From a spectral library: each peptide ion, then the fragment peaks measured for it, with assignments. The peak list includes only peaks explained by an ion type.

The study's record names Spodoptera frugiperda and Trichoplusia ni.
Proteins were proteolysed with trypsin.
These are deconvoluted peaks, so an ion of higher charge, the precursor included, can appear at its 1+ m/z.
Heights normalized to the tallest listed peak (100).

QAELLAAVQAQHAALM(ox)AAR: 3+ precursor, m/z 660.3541
* 110.072,100 "H immonium"
* 175.119,40 "y1"
* 792.448,32 "y8-CH4SO"
* 856.445,32 "y8"
* 991.543,27 "y10-CH4SO"
* 312.118,26 "b3-NH3"
* 200.103,26 "b2"
* 655.388,24 "y7-CH4SO"
* 329.145,23 "b3"
* 182.093,23 "b2-H2O"
* 1360.745,22 "y14-CH4SO"
* 172.108,22 "a2"
* 1119.601,21 "y11-CH4SO"
* 183.077,19 "b2-NH3"
* 719.387,19 "y7"
* 1424.741,18 "y14"
* 425.203,18 "b4-NH3"
* 1055.540,17 "y10"
* 311.135,17 "b3-H2O"
* 1183.604,16 "y11"
* 920.507,15 "y9-CH4SO"
* 256.166,15 "internal LAA"
* 648.349,13 "y6"
* 679.377,13 "b7-H2O"
* 1353.707,13 "y13"
* 1289.707,12 "y13-CH4SO"
* 299.170,11 "internal AVQ"
* 1282.664,11 "y12"
* 424.219,11 "b4-H2O"
* 984.502,10 "y9"
* 583.793,8 "y11-NH3++"
* 608.340,7 "b6-H2O"
* 242.150,7 "internal AAV"
Confidence in the match: 0.99

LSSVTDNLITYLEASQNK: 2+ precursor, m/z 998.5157
* 1053.521,100 "y9"
* 270.145,93 "b3-H2O"
* 1166.605,69 "y10"
* 476.246,66 "y4"
* 547.284,60 "y5"
* 676.326,47 "y6"
* 129.102,45 "y1-H2O"
* 789.411,43 "y7"
* 201.124,41 "b2"
* 952.474,37 "y8"
* 261.156,34 "y2"
* 183.113,28 "b2-H2O"
* 331.125,23 "internal TDN"
* 288.156,22 "b3"
* 341.218,22 "internal NLI"
* 159.113,22 "internal SV-CO"
* 444.208,22 "internal TDNL"
* 1609.811,21 "y14"
* 372.188,21 "y3-NH3"
* 136.076,19 "Y immonium"
* 369.214,17 "b4-H2O"
* 147.113,16 "y1"
* 389.214,16 "y3"
* 228.134,15 "internal NL"
* 1508.760,15 "y13"
* 1279.699,15 "y11"
* 173.129,14 "a2"
* 343.161,13 "internal DNL"
* 216.098,13 "internal SQ"
* 371.202,11 "y3-H2O"
* 830.426,11 "b8"
* 187.108,11 "internal SV"
* 717.340,10 "b7"
* 200.139,9 "internal NL-CO"
* 314.170,9 "internal LEA"
* 244.129,9 "y2-NH3"
* 658.321,9 "y6-H2O"
* 699.334,8 "b7-H2O"
Confidence in the match: 0.99

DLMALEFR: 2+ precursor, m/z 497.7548
* 201.123,100 "a2"
* 635.351,47 "y5"
* 766.391,43 "y6"
* 322.187,34 "y2"
* 229.117,27 "b2"
* 564.314,23 "y4"
* 175.119,16 "y1"
* 305.161,10 "y2-NH3"
* 451.230,9 "y3"
* 175.090,8 "internal MA-CO"
* 158.093,7 "y1-NH3"
* 203.085,7 "internal MA"
* 120.081,6 "F immonium"
* 360.159,5 "b3"
* 185.129,4 "internal AL"
* 157.134,3 "internal AL-CO"
* 316.170,3 "internal LMA"
* 243.134,3 "internal LE"
* 314.172,3 "internal ALE"
* 434.203,2 "y3-NH3"
* 547.286,2 "y4-NH3"
* 749.366,2 "y6-NH3"
* 112.087,1 "R-NH3 immonium"
Confidence in the match: 0.99

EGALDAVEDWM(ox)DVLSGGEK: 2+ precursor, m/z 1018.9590
* 477.231,100 "y5"
* 258.108,80 "b3"
* 468.209,75 "b5-H2O"
* 590.314,75 "y6"
* 1317.596,58 "y12-CH4SO"
* 390.198,47 "y4"
* 187.071,46 "b2"
* 1381.596,40 "y12"
* 300.155,40 "internal ALD"
* 1073.526,35 "y10-CH4SO"
* 689.383,34 "y7"
* 804.410,34 "y8"
* 1188.554,33 "y11-CH4SO"
* 1416.665,30 "y13-CH4SO"
* 539.245,27 "b6-H2O"
* 1137.527,27 "y10"
* 1252.550,25 "y11"
* 229.118,24 "internal LD"
* 353.181,24 "b4-H2O"
* 887.447,22 "y9-CH4SO"
* 557.257,19 "b6"
* 240.098,19 "b3-H2O"
* 951.443,18 "y9"
* 357.177,18 "internal GALD"
* 147.113,18 "y1"
* 1487.697,18 "y14-CH4SO"
* 1602.729,17 "y15-CH4SO"
* 371.191,15 "b4"
* 129.102,14 "y1-H2O"
* 333.177,13 "y3"
* 486.218,13 "b5"
* 343.196,12 "a4"
* 1551.702,12 "y14"
* 1363.589,11 "y12-H2O"
* 286.140,11 "internal DAV"
* 244.093,10 "internal GGE"
* 1666.737,10 "y15"
* 1480.664,9 "y13"
Confidence in the match: 0.99